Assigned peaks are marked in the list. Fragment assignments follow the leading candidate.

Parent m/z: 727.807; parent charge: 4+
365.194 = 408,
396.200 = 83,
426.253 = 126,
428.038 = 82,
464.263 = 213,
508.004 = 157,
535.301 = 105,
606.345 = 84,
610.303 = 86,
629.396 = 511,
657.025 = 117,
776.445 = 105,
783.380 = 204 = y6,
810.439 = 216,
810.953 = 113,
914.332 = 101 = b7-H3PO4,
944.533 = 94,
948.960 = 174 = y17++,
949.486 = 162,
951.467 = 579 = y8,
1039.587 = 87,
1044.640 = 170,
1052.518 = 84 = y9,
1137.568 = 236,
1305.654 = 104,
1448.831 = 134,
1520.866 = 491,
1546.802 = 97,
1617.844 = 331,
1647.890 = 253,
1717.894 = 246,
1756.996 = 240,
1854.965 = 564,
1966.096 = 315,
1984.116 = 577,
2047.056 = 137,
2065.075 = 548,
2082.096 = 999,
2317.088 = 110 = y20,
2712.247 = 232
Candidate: RTS(+79.97)S(+79.97)PRS(+79.97)PPSSSEIFTPAHEENVR
Match confidence: unlikely
Lower-ranked matches: RT(+79.97)SS(+79.97)PRS(+79.97)PPSSSEIFTPAHEENVR, unlikely; RT(+79.97)S(+79.97)SPRS(+79.97)PPSSSEIFTPAHEENVR, unlikely
Precursor neutral mass: 2907.199 Da

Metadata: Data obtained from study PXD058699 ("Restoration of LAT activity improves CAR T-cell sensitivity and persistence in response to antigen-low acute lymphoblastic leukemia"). Species: Homo sapiens. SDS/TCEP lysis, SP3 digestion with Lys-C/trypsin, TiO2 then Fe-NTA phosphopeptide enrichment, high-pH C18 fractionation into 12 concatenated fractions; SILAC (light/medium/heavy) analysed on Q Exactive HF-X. Enzyme used for proteolysis: trypsin. The instrument in this experiment was Q Exactive HF-X. Note that fragments of known charge are reported as if singly charged.